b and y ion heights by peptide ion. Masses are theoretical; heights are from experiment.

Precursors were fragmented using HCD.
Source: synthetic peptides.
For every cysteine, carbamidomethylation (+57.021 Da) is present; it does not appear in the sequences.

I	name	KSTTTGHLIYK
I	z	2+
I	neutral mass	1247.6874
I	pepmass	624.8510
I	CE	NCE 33
    m/z (Th)       I(rel)          ion
--------------------------------------
     147.113         48.0         y(1)
     216.134         12.3         b(2)
     310.176        100.0         y(2)
     357.182         41.1       b(7)^2
     413.725         39.7       b(8)^2
     423.260         20.6         y(3)
     470.267         12.3       b(9)^2
     536.344         17.8         y(4)
     673.403          8.2         y(5)
     713.358         49.3         b(7)
     730.425         26.0         y(6)
     826.442         46.6         b(8)
     831.472         23.3         y(7)
     932.520         23.3         y(8)
     939.526         42.5         b(9)
    1033.568         52.0         y(9)
    1102.589         16.4        b(10)
    1120.600         61.6        y(10)

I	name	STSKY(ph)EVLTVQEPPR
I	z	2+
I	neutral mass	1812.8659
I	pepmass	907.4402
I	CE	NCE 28
    m/z (Th)       I(rel)          ion
--------------------------------------
     175.119         11.0         y(1)
     369.224        100.0         y(3)
     626.326         55.0         y(5)
     647.244         13.0         b(5)
     725.394         44.0         y(6)
     769.884         18.0      y(12)^2
     776.286         20.0         b(6)
     813.400         56.0      y(13)^2
     826.442         88.0         y(7)
     875.355         45.0         b(7)
     939.526         89.0         y(8)
     988.439         52.0         b(8)
    1038.594         39.0         y(9)
    1089.486         14.0         b(9)
    1167.637         32.0        y(10)
    1188.555         18.0        b(10)
    1410.667         56.0        y(11)
    1445.656         40.0        b(12)

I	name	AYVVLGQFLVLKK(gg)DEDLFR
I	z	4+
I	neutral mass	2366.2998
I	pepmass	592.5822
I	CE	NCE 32
    m/z (Th)       I(rel)          ion
--------------------------------------
     175.119         11.0         y(1)
     235.108         75.0         b(2)
     322.187          5.0         y(2)
     334.176         33.0         b(3)
     433.245         11.0         b(4)
     435.271         19.0         y(3)
     546.329          8.0         b(5)
     550.298          9.0         y(4)
     582.804         33.0       y(8)^2
     588.993          2.0      y(13)^3
     603.350          3.0         b(6)
     639.346         48.0       y(9)^2
     645.695          4.0      y(15)^3
     678.718          4.0      y(16)^3
     679.341         15.0         y(5)
     688.880         67.0      y(10)^2
     731.409          4.0         b(7)
     745.422         58.0      y(11)^2
     794.368         21.0         y(6)
     818.956         68.0      y(12)^2
     878.477          2.0         b(8)
     882.986         10.0      y(13)^2
     911.497        100.0      y(14)^2
     968.039         82.0      y(15)^2
    1017.573         10.0      y(16)^2
    1036.506         30.0         y(7)
    1164.601         15.0         y(8)
    1277.685         15.0         y(9)
    1376.753          9.0        y(10)
    1489.837          2.0        y(11)